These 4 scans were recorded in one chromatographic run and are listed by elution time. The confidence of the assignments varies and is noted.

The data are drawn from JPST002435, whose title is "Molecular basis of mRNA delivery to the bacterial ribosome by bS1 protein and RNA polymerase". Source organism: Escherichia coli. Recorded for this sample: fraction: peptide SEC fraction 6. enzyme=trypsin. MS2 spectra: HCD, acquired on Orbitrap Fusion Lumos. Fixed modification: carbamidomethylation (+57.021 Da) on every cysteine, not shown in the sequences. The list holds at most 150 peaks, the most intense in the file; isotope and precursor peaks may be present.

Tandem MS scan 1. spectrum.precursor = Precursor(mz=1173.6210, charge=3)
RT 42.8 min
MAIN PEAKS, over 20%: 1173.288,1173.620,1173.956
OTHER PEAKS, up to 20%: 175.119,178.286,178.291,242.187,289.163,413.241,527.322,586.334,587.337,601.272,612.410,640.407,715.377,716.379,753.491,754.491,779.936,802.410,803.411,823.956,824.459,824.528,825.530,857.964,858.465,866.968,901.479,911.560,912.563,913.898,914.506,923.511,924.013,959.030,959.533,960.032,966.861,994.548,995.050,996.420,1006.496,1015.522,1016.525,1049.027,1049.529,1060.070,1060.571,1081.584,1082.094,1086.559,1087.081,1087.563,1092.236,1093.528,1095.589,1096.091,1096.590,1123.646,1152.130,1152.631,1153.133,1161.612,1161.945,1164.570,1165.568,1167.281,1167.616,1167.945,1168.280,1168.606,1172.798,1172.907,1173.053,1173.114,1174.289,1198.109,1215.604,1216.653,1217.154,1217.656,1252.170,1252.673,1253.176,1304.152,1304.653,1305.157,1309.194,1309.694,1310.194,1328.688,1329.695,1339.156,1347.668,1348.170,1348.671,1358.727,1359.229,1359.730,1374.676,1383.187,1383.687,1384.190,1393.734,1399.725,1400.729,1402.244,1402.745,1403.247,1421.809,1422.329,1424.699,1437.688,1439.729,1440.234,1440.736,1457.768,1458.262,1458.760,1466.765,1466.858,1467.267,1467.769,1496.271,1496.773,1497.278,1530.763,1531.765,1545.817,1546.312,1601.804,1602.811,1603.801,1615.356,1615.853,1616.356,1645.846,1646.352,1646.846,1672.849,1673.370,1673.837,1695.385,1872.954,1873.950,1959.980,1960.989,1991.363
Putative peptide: KVAEVILASPDNAIHSSIAAMALEANVSEPTVNR via the M+1 peak 99%
Modifications: none
Monoisotopic mass: 3516.8246 Da
Intensity explained: 93%
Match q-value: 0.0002
Fragment matches:
precursor^3 M+1 1173.620
precursor^3 M+2 1173.956
precursor^3 1173.288
b29^2 M+1 1467.267
y5 586.334
b29^2 1466.765
b29^2 M+2 1467.769
b27^2 M+1 1359.229
precursor-NH3^3 1167.616
y7 802.410
y10 1086.559
precursor-NH3^3 M+2 1168.280
b24^2 M+1 1217.154
b28^2 M+1 1402.745
precursor-NH3^3 M+1 1167.945
b27^2 1358.727
y11 1215.604
b28^2 1402.244
y9 1015.522
y27^2 M+1 1383.687
b25^2 M+1 1252.673
b22^2 M+1 1096.091
y12 1328.688
y13 1399.725
y16 1672.849
y28^2 M+1 1440.234
y6 715.377
b22^2 1095.589
b8 824.528
b32^2 M+1 1615.853
precursor^3 M+3 1174.289
b23^2 1152.130
y15 1601.804
y26^2 M+1 1348.170
b26^2 M+1 1309.694
b23^2 M+1 1152.631
b27^2 M+2 1359.730
b25^2 M+2 1253.176
b19^2 959.030
y10 M+1 1087.563
b24^2 1216.653
b6 640.407
b7 753.491
y25^2 1304.152
y27^2 1383.187
b25^2 1252.170
y26^2 1347.668
y29^2 M+1 1496.773
y25^2 M+1 1304.653
b29-H2O^2 M+1 1458.262
b19^2 M+1 959.533
b21^2 1060.070
b9 911.560
y8 901.479
precursor-H2O^3 1167.281
b21^2 M+1 1060.571
b20^2 M+1 995.050
y26^2 M+2 1348.671
b20^2 994.548
y14 1530.763
y29^2 1496.271
y28^2 1439.729
b5 527.322
y2 289.163
y27^2 M+2 1384.190
b28^2 M+2 1403.247
b14 1421.809
b32^2 1615.356
b26^2 1309.194
b32^2 M+2 1616.356
b24^2 M+2 1217.656
y12 M+1 1329.695
y14 M+1 1531.765
y13 M+1 1400.729
y5 M+1 587.337
b17-H2O^2 857.964
y20^2 1049.027
y29^2 M+2 1497.278
precursor-NH3^3 M+3 1168.606
b23^2 M+2 1153.133
b26^2 M+2 1310.194
y1 175.119
b15^2 779.936
y30^2 M+1 1546.312
y32^2 M+1 1646.352
b29-H2O^2 1457.768
y9 M+1 1016.525
y7 M+1 803.411
y15 M+1 1602.811
b29-H2O^2 M+2 1458.760
y19 M+1 1960.989
b17^2 866.968
b9 M+1 912.563
b22^2 M+2 1096.590
y20^2 M+1 1049.529
b18^2 M+1 924.013
y32^2 1645.846
y6 M+1 716.379
y32^2 M+2 1646.846
b8 M+1 825.530
y19 1959.980
a6 612.410
y26-NH3^2 1339.156
y18 1872.954
y23^2 1198.109
b18^2 923.511
y30^2 1545.817
y28^2 M+2 1440.736
b28-NH3^2 1393.734
y25^2 M+2 1305.157
y15 M+2 1603.801
y33^2 1695.385
y27-NH3^2 1374.676
b18-H2O^2 914.506
b17-H2O^2 M+1 858.465
b22-NH3^2 1087.081
AEVI internal 413.241
y18 M+1 1873.950
b19^2 M+2 960.032
b7 M+1 754.491
b11 1123.646

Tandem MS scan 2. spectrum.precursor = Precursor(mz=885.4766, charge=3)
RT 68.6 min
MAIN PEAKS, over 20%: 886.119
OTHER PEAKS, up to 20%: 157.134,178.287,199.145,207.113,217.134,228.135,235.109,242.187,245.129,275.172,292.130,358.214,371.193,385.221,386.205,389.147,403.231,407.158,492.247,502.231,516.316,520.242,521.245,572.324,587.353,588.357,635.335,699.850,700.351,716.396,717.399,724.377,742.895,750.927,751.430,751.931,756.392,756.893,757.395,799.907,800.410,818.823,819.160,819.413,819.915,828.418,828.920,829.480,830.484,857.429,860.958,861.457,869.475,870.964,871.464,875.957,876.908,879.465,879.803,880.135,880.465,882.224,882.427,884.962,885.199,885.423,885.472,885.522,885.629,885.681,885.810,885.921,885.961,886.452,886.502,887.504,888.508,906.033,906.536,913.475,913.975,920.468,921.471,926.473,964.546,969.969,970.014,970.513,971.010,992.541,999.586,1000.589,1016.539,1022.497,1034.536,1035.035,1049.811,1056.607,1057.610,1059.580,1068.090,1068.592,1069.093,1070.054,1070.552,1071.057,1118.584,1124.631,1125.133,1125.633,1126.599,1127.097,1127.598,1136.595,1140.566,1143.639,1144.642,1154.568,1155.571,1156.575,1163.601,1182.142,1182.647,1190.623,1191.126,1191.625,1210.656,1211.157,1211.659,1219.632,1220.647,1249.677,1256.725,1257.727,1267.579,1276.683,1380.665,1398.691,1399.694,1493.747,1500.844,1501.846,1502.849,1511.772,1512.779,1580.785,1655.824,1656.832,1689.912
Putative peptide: no peptide assigned

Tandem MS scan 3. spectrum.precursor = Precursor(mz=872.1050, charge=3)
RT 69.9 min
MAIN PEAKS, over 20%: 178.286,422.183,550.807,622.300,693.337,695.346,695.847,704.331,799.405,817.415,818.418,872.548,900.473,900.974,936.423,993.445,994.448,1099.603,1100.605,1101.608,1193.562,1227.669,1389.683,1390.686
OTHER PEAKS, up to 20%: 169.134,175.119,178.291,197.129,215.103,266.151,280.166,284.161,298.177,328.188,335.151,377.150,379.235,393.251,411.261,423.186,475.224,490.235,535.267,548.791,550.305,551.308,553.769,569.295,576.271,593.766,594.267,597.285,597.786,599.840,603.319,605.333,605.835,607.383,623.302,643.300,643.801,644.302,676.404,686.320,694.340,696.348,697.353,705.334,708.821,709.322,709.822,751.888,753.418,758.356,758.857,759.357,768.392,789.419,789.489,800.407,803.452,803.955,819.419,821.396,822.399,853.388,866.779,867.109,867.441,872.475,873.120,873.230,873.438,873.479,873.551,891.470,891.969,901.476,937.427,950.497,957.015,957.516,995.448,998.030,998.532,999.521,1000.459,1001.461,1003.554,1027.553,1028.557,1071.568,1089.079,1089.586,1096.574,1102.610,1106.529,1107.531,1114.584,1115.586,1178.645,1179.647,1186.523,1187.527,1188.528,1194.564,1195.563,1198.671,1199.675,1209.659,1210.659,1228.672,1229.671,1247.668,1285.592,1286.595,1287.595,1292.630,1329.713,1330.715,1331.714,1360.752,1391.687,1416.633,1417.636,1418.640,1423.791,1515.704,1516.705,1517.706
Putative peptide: LHNMEDLFGEVMVPTE[Methyl]EVVE[Methyl]IR 20%; or LHNMEDLFGEVMVPTE[Methyl]E[Methyl]VVEIR 15%
Fragment matches under the best match:
y9 1099.603
y9 M+1 1100.605
y9 M+2 1101.608
y9^2 M+1 550.807
y9^2 550.305
b10 M+1 1187.527
b11^2 M+1 643.801
VPT-H2O internal 280.166
b11^2 643.300
b11 M+1 1286.595
b10 1186.523
b10^2 593.766
y11 M+1 1330.715
y10 1198.671
b13 M+1 1516.705
EVV internal 328.188
b11 1285.592
b10^2 M+1 594.267
b12 M+1 1417.636
b13 1515.704
b10 M+2 1188.528
VPT internal 298.177
b13 M+2 1517.706
y1 175.119
y11 1329.713
y10 M+1 1199.675
y9^2 M+2 551.308
b11^2 M+2 644.302
b12^2 708.821
b8 1000.459
b11 M+2 1287.595
y9 M+3 1102.610
b12 1416.633
y10^2 599.840
b13^2 758.356
b7 853.388
b12 M+2 1418.640
y11 M+2 1331.714
b8 M+1 1001.461

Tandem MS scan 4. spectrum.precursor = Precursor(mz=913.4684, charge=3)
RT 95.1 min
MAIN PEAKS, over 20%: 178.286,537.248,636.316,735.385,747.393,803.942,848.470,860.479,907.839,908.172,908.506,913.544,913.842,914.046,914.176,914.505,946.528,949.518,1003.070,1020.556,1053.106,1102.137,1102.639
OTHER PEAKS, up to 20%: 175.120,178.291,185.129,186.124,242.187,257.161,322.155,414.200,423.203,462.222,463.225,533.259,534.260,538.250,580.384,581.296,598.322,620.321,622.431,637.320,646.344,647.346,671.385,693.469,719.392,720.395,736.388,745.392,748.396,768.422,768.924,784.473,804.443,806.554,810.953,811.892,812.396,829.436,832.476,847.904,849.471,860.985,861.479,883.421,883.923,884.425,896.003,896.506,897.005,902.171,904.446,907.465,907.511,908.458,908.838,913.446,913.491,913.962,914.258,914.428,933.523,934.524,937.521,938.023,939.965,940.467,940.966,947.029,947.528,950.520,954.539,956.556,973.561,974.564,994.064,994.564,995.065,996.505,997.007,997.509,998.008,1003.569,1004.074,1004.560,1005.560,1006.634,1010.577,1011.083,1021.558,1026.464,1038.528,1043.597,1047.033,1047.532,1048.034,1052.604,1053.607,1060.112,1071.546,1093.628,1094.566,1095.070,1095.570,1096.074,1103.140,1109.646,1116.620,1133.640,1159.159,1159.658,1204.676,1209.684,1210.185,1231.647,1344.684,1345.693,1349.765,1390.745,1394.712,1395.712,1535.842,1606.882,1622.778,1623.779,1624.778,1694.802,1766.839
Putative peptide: LANEGIFTQQELYDE[Methyl]LLTLADEAK 90%
Modifications: methylation on E15
Monoisotopic mass: 2737.3698 Da
Precursor error: +4.9 ppm
Intensity explained: 14%
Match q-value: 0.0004
Fragment matches:
y7 747.393
y8 860.479
y6 646.344
y5 533.259
y8 M+1 861.479
y9 973.561
b6 598.322
y4 462.222
y12 1394.712
y7 M+1 748.396
y11 1231.647
y12 M+1 1395.712
b6-NH3 581.296
b12 1344.684
y5 M+1 534.260
b7 745.392
b14 1622.778
b14 M+1 1623.779
y6 M+1 647.346
b2 185.129
y4 M+1 463.225
y9 M+1 974.564
precursor-H2O^3 907.465
y10 1116.620
b14 M+2 1624.778
b12 M+1 1345.693